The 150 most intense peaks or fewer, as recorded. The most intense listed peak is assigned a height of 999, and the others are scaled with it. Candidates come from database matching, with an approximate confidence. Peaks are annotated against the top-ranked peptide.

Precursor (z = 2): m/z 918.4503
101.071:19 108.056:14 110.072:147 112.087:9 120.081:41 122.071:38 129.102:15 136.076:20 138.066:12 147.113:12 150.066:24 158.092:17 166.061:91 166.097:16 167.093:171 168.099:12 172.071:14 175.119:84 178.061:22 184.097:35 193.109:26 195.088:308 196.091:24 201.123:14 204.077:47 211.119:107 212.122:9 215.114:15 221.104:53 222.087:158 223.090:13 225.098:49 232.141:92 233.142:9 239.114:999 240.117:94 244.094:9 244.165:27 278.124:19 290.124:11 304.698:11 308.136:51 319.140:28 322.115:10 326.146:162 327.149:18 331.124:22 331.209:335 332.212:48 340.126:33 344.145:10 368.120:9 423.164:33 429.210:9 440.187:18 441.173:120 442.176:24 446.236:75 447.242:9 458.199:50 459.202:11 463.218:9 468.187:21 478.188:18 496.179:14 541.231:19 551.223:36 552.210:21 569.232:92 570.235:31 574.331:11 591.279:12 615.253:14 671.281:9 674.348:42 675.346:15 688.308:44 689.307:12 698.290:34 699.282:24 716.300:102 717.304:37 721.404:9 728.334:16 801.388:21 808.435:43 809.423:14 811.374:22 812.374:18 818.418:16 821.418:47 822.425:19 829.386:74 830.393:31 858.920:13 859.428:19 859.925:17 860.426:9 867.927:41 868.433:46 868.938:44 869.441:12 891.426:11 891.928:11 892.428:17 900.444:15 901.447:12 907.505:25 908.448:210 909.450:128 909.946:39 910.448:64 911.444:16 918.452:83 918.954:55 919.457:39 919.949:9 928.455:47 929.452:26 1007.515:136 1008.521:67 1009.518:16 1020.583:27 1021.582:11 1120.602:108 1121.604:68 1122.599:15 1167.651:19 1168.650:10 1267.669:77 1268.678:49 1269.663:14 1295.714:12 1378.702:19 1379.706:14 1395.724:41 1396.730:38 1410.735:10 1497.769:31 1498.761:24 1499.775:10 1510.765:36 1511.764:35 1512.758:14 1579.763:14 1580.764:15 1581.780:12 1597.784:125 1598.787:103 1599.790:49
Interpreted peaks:
101.071 immonium Q
110.072 immonium H
112.087 immonium R-NH3
120.081 immonium F
158.092 y(1)-NH3
175.119 y(1)
211.119 a(2)
212.122 a(2) isotope
215.114 y(2)-NH3
221.104 b(2)-H2O
225.098 internal-HS
232.141 y(2)
233.142 y(2) isotope
239.114 b(2)
240.117 b(2) isotope
244.094 internal-DQ
308.136 b(3)-H2O
322.115 internal-HSD-H2O
326.146 b(3)
327.149 b(3) isotope
331.124 internal-SDQ
331.209 y(3)
332.212 y(3) isotope
340.126 internal-HSD
344.145 internal-K[+100.0160]D
423.164 b(4)-H2O
429.210 y(4)-NH3
441.173 b(4)
442.176 b(4) isotope
446.236 y(4)
447.242 y(4) isotope
463.218 internal-SFK[+100.0160]
468.187 internal-HSDQ
551.223 b(5)-H2O
552.210 b(5)-NH3
569.232 b(5)
570.235 b(5) isotope
674.348 y(5)
675.346 y(5) isotope
688.308 a(6)
689.307 a(6) isotope
698.290 b(6)-H2O
716.300 b(6)
717.304 b(6) isotope
801.388 a(7)
811.374 b(7)-H2O
812.374 b(7)-H2O isotope
821.418 y(6)
822.425 y(6) isotope
829.386 b(7)
830.393 b(7) isotope
858.920 y(14)-H2O++
859.428 y(14)-H2O++ isotope
859.925 y(14)-H2O++ 2nd isotope
860.426 y(14)-H2O++ 3rd isotope
867.927 y(14)++
868.433 y(14)++ isotope
868.938 y(14)++ 2nd isotope
869.441 y(14)++ 3rd isotope
891.426 y(7)-NH3
908.448 y(7)
909.450 y(7) isotope
910.448 y(7) 2nd isotope
911.444 y(7) 3rd isotope
918.452 p++
918.954 p++ isotope
919.457 p++ 2nd isotope
928.455 b(8)
929.452 b(8) isotope
1007.515 y(8)
1008.521 y(8) isotope
1009.518 y(8) 2nd isotope
1120.602 y(9)
1121.604 y(9) isotope
1122.599 y(9) 2nd isotope
1267.669 y(10)
1268.678 y(10) isotope
1378.702 y(11)-NH3
1379.706 y(11)-NH3 isotope
1395.724 y(11)
1396.730 y(11) isotope
1510.765 y(12)
1511.764 y(12) isotope
1512.758 y(12) 2nd isotope
1579.763 y(13)-H2O
1580.764 y(13)-NH3
1581.780 y(13)-NH3 isotope
1597.784 y(13)
1598.787 y(13) isotope
1599.790 y(13) 2nd isotope
Sequence: THSDQFLVSFK[+100.0160]DVGR (confidence 0.99)
Modifications: succinylation on K11
Calculated monoisotopic mass: 1834.8850 Da
Precursor mass error: +0.6 ppm
Backbone bonds with an ion: 14 of 14
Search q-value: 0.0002
Protein: ATP synthase F(1) complex subunit gamma, mitochondrial (Atp5f1c, Q91VR2)
Position in protein: 144-158
Precursor neutral mass: 1834.886 Da

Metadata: The analysed material came from Mus musculus. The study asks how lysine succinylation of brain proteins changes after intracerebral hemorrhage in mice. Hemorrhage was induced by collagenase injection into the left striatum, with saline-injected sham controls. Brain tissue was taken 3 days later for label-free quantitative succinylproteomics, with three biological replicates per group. Sample details: strain: C57BL/6; material: brain tissue; treatment: sham (saline injection); time: 3 days after surgery; extract: succinyllysine-enriched peptides. Proteins were proteolysed with trypsin. Spectra were acquired by HCD fragmentation; the instrument was Q Exactive HF.